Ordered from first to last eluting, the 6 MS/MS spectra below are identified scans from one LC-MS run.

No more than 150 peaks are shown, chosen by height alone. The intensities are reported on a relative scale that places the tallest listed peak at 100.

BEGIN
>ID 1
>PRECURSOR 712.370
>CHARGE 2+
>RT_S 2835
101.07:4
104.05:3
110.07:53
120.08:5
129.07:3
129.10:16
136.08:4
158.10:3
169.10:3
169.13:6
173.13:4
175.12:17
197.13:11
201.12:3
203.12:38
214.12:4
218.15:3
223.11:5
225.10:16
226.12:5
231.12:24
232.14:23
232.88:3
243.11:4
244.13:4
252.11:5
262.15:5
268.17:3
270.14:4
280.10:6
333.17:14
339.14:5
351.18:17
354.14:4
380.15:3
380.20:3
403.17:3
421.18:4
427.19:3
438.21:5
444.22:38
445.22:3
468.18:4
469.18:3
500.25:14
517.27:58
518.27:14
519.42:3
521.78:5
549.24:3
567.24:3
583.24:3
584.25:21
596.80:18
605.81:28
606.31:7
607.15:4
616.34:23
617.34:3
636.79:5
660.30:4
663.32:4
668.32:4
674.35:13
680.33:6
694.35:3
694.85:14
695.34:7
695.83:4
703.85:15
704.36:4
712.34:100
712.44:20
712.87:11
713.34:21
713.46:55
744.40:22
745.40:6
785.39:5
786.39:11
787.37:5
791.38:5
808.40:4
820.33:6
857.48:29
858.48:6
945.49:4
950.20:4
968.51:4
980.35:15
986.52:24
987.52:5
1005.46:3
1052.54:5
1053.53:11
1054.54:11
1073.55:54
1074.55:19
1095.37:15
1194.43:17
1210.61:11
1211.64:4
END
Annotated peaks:
101.07 Q immonium
110.07 H immonium
169.13 internal-VP-CO
175.12 y1
197.13 internal-VP
214.12 b2
225.10 internal-HS
232.14 y2
252.11 internal-NH
333.17 b3-H2O
339.14 internal-NHS
351.18 b3
354.14 internal-HSE
421.18 b4-NH3
438.21 b4
468.18 internal-NHSE
500.25 y5-NH3
517.27 y5
518.27 y5 isotope
549.24 b5-H2O
596.80 b11++
605.81 y11++
606.31 y11++ isotope
616.34 y6
617.34 y6 isotope
680.33 b6
703.85 precursor-NH3++
704.36 precursor-NH3++ isotope
744.40 y7
745.40 y7 isotope
808.40 b7
857.48 y8
858.48 y8 isotope
968.51 y9-H2O
986.52 y9
987.52 y9 isotope
1073.55 y10
1074.55 y10 isotope
1210.61 y11
Matches:
1. VNHSELQVPTSGR [very high, 99%]
Elemental formula: C59H98N20O21
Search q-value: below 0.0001
Order taken from the database: V1-N2, P9-S11

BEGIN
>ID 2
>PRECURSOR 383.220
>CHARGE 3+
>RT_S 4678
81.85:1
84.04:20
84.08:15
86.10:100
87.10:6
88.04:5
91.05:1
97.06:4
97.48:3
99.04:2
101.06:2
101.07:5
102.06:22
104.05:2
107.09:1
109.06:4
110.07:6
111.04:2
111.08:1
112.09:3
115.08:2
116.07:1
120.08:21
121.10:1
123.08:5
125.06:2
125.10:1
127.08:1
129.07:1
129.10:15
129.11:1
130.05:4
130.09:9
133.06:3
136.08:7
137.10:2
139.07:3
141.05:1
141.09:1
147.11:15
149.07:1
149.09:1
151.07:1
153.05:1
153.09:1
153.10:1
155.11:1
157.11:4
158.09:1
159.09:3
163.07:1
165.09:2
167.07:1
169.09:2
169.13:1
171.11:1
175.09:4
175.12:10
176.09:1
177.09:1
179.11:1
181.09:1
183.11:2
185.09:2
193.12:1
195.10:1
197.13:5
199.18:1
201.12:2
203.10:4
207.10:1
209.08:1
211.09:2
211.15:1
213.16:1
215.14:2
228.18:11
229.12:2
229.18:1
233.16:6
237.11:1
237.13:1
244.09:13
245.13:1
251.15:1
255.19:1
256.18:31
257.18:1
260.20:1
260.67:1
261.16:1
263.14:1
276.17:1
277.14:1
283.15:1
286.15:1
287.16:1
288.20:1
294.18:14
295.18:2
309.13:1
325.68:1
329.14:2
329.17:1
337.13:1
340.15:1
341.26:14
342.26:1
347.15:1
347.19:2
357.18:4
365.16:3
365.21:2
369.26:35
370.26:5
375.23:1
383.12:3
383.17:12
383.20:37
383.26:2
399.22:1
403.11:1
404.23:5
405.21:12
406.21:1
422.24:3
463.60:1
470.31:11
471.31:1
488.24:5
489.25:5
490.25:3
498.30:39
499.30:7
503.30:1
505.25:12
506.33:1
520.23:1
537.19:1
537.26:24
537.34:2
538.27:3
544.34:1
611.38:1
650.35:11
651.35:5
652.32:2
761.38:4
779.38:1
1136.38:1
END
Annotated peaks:
84.04 E-H2O immonium
84.08 K-NH3 immonium
86.10 L/I immonium
87.10 L/I immonium isotope
88.04 D immonium
101.07 Q immonium
102.06 E immonium
112.09 R-NH3 immonium
120.08 b2-NH3++
129.10 y1-H2O
129.11 a1
130.09 y1-NH3
147.11 y1
201.12 internal-LD-CO
213.16 internal-VL
228.18 a2
229.12 internal-LD
229.18 a2 isotope
244.09 internal-DQ
256.18 b2
257.18 b2 isotope
276.17 y2-H2O
294.18 y2
295.18 y2 isotope
325.68 y5++
341.26 a3
357.18 internal-LDQ
369.26 b3
370.26 b3 isotope
404.23 y3-H2O
405.21 y3-NH3
406.21 y3-NH3 isotope
422.24 y3
470.31 a4
471.31 a4 isotope
498.30 b4
499.30 b4 isotope
520.23 y4-NH3
537.26 y4
538.27 y4 isotope
611.38 b5
650.35 y5
651.35 y5 isotope
761.38 y6-H2O
Matches:
1. RVLELDQFK [very high, 99%]
Elemental formula: C52H86N14O15
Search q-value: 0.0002
Order taken from the database: R1-V2

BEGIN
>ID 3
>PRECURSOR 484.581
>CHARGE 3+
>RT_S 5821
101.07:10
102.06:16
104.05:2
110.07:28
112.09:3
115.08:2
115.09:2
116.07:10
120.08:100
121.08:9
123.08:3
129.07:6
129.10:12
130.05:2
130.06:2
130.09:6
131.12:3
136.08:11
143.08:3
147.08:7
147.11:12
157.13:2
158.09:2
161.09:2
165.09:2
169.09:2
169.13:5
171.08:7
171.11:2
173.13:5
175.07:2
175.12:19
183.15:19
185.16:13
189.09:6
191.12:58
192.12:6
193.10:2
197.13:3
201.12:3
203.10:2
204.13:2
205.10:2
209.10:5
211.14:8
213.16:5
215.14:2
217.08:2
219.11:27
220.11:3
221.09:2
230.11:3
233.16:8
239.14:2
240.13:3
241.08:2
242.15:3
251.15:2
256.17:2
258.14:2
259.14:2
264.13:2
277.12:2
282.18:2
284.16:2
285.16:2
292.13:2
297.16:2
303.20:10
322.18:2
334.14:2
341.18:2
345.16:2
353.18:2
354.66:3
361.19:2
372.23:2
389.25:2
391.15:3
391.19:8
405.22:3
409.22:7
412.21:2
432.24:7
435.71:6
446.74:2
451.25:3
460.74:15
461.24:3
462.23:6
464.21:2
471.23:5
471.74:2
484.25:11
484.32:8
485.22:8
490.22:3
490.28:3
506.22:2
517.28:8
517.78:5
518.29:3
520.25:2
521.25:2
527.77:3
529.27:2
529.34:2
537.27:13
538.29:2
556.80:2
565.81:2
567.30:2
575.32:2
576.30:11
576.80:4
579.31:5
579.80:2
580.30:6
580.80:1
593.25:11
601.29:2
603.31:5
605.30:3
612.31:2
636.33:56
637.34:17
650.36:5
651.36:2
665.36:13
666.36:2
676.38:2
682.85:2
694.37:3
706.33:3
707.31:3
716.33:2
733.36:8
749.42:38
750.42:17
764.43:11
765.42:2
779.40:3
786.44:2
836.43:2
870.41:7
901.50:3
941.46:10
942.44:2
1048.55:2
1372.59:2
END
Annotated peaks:
101.07 Q immonium
102.06 E immonium
110.07 H immonium
112.09 R-NH3 immonium
120.08 F immonium
121.08 F immonium isotope
147.08 a2
158.09 y1-NH3
175.07 b2
175.12 y1
372.23 y3-NH3
389.25 y3
451.25 y7++
464.21 internal-STQF
518.29 y4
579.80 y9-H2O++
580.30 y9-NH3++
665.36 y5
666.36 y5 isotope
682.85 y11++
764.43 y6
901.50 y7
1048.55 y8
Matches:
1. SSTQFHVFELTR [very high, 99%]
Elemental formula: C65H98N18O20
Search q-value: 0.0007
Order taken from the database: T3-Q4, L10-T11

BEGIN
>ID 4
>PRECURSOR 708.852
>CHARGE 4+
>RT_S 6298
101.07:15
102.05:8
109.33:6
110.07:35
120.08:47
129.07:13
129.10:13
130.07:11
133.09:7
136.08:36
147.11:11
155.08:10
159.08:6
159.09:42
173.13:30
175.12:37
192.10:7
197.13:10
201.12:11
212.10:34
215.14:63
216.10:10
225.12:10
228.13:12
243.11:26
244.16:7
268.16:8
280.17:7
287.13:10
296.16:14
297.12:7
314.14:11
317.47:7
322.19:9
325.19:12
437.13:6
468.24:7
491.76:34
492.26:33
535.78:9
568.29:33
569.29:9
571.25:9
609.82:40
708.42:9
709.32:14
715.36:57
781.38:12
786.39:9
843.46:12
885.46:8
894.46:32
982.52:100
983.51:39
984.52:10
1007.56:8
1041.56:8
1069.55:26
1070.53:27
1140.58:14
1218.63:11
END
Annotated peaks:
101.07 Q immonium
102.05 a1
110.07 H immonium
120.08 F immonium
129.07 internal-GA
155.08 internal-PG
159.09 W immonium
175.12 y1
215.14 a2
216.10 internal-QS
225.12 b2-H2O
268.16 internal-PGL
287.13 internal-SGAA
296.16 b3-H2O
322.19 internal-AIH
491.76 y9++
492.26 y9++ isotope
568.29 y5
715.36 y6
885.46 y8
982.52 y9
1069.55 y10
1140.58 y11
Matches:
1. EIAAIHPGTEWGQSSGAASPGLFQAGHR [high, 90%]
Elemental formula: C124H186N38O39
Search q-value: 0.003
Order taken from the database: E1-A17, G21-L22, Q24-H27

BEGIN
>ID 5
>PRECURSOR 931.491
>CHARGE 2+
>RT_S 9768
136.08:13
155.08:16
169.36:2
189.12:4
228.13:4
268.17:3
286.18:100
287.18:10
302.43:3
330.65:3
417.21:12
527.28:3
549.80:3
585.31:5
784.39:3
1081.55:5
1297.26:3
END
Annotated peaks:
136.08 Y immonium
155.08 internal-PG
189.12 y2
228.13 b2
268.17 y3-H2O
286.18 y3
287.18 y3 isotope
417.21 y4
1081.55 b10-NH3
Matches:
1. QVLSNTLDNIAYIMPGL [high, 90%]
Elemental formula: C83H136N20O26S
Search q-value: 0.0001
Order taken from the database: Q1-V2, L3-I13, G16-L17

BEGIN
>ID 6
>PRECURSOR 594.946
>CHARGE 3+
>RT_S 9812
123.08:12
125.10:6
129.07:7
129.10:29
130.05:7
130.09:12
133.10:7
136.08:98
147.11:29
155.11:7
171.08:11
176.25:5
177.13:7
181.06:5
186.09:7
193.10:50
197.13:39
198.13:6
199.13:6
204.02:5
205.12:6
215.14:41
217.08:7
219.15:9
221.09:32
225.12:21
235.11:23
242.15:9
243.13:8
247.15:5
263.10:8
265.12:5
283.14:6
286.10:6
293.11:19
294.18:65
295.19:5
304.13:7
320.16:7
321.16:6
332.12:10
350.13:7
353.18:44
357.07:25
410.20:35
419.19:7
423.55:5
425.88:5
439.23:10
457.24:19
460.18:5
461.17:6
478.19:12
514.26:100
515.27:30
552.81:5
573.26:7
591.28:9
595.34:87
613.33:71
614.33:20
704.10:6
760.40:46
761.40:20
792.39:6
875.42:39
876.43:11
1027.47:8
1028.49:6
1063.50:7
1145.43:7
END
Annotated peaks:
129.10 y1-H2O
130.09 y1-NH3
136.08 Y immonium
147.11 y1
186.09 internal-QG
193.10 internal-GY-CO
215.14 a2
217.08 internal-ES
219.15 internal-FV-CO
221.09 internal-GY
225.12 b2-H2O
235.11 internal-DF-CO
242.15 internal-LQ
243.13 b2
247.15 internal-FV
263.10 internal-DF
265.12 internal-YE-CO
293.11 internal-YE
294.18 y2
295.19 y2 isotope
320.16 internal-VGY
332.12 internal-GYE-H2O
350.13 internal-GYE
353.18 b3-H2O
410.20 b4-H2O
419.19 internal-DFVG
439.23 y3-H2O
457.24 y3
478.19 internal-QGYE
514.26 y4
515.27 y4 isotope
573.26 b5-H2O
591.28 b5
613.33 y5
614.33 y5 isotope
760.40 y6
761.40 y6 isotope
875.42 y7
876.43 y7 isotope
1063.50 y9
Matches:
1. ELQGYESTDFVGYFK [very high, 99%]
Elemental formula: C83H115N17O27
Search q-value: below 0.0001
Order taken from the database: E1-L2, Q3-Y5, S7-T8

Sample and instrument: The analysed material came from Mus musculus. The sample: strain: Pkd1 flox/flox; Pax8rtTA; TetOCre; material: primary kidney cell culture; extract: anti-Anks3 immunoprecipitate, 75 kDa gel band. The protease used was trypsin. Instrument used: Q Exactive Plus.